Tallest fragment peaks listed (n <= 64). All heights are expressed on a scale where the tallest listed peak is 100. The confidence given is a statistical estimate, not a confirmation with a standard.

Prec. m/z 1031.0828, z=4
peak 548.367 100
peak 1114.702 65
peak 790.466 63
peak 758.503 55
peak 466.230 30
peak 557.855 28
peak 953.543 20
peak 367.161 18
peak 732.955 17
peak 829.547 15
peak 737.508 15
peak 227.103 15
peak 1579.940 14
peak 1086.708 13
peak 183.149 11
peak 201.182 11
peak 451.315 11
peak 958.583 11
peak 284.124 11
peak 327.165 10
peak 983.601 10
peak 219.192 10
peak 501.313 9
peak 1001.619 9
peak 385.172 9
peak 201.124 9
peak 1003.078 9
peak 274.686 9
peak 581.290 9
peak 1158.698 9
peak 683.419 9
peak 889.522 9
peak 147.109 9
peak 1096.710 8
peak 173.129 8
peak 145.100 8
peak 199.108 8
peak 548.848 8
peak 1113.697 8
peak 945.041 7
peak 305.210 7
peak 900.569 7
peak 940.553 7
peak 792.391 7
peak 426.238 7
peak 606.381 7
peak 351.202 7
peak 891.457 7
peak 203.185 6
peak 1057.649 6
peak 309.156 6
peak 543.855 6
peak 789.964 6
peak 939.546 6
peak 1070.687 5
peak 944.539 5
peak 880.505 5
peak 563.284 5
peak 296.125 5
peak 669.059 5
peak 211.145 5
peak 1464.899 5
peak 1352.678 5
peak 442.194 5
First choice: [+304.2054]-K[+304.2054]YTLPPGVDPTQVSSSLSPEGTLTVEAPLPK[+304.2054]
Match probability: 99%
Mods: an iTRAQ 8-plex tag on the N-terminus, an iTRAQ 8-plex tag on K1 and an iTRAQ 8-plex tag on K31
Theoretical neutral mass: 4120.3076 Da
Error: -1.3 ppm
Matched intensity: 80%
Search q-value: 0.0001
Precursor neutral mass: 4120.302 Da
Order not shown by the fragments: P6-G7, P10-T11, S14-L23, P28-L29
Labelled peaks: y2 = 548.367 | b4 = 1114.702 | b9++ = 790.466 | y4 = 758.503 | internal PPGVD = 466.230 | b4++ = 557.855 | b12++ = 953.543 | b8++ = 732.955 | y5 = 829.547 | b1 = 737.508 | internal PE = 227.103 | a4 = 1086.708 | internal LP-CO = 183.149 | y1 = 451.315 | y6 = 958.583 | internal PEG = 284.124 | internal PTQ = 327.165 | b3-H2O = 983.601 | b3++ = 501.313 | b3 = 1001.619 | internal PEGT = 385.172 | internal SL = 201.124 | b13++ = 1003.078 | y2++ = 274.686 | y8 = 1158.698 | b7++ = 683.419 | b11++ = 889.522 | internal SL-CO = 173.129 | internal PT = 199.108 | b4-H2O++ = 548.848 | b12-H2O++ isotope = 945.041 | intact tag = 305.210 | b2 = 900.569 | b5++ = 606.381 | internal PPGV = 351.202 | y7 = 1057.649 | internal PTQ-H2O = 309.156 | b12-H2O++ = 944.539 | b11-H2O++ = 880.505 | internal LP = 211.145 | b8 = 1464.899 | internal DPTQ = 442.194

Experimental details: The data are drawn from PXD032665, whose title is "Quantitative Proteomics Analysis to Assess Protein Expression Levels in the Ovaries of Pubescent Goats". Sampled organism(s): Capra hircus. Sample conditions: strain: Anhui white goat; material: ovary; itraq mix: prepubertal and pubertal ovaries. The proteins were cleaved with trypsin. Mass spectrometer: Q Exactive HF.